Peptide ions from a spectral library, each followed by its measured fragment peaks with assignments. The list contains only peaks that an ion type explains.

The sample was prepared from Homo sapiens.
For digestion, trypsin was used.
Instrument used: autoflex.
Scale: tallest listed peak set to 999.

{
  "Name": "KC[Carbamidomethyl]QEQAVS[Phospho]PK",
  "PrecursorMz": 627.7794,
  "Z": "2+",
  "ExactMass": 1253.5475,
  "mz_values": [483.291,514.740,546.223,578.791,581.268,611.347,618.778,619.266,674.285,709.323,745.330,838.380,844.389,868.460,913.411,949.393,966.434,1028.482,1126.452],
  "intensity_values": [21,30,21,999,19,75,38,45,43,20,46,21,34,30,38,39,30,68,52],
  "ion": ["y5-H3PO4","y9-H3PO4²⁺","b9-NH3²⁺","p-H3PO4²⁺","y5","y6-H3PO4","p-H2O²⁺","p-NH3²⁺","b5","y6","b6","y7","b7","y8-H3PO4","b8-H3PO4","y8-NH3","y8","y9-H3PO4","y9"]
}
P(correct): 0.99

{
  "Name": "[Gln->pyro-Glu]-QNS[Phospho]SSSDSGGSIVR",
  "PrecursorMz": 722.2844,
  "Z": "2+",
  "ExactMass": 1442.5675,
  "mz_values": [274.193,295.102,382.134,387.267,393.081,474.297,531.318,549.133,567.144,588.345,636.159,671.224,673.305,675.377,713.277,758.253,772.387,790.405,856.230,859.429,877.434,946.447,964.470,1051.491],
  "intensity_values": [42,81,366,103,99,46,180,179,70,613,77,157,332,999,61,61,97,590,144,151,776,121,333,46],
  "ion": ["y2","b3-H3PO4","b4-H3PO4","y3","b3","y4","y5","b5-H2O","b5","y6","b6-H2O","b7-H3PO4","p-H3PO4²⁺","y7","p-H2O²⁺","b8-H3PO4","y8-H2O","y8","b8","y9-H2O","y9","y10-H2O","y10","y11"]
}
P(correct): 0.98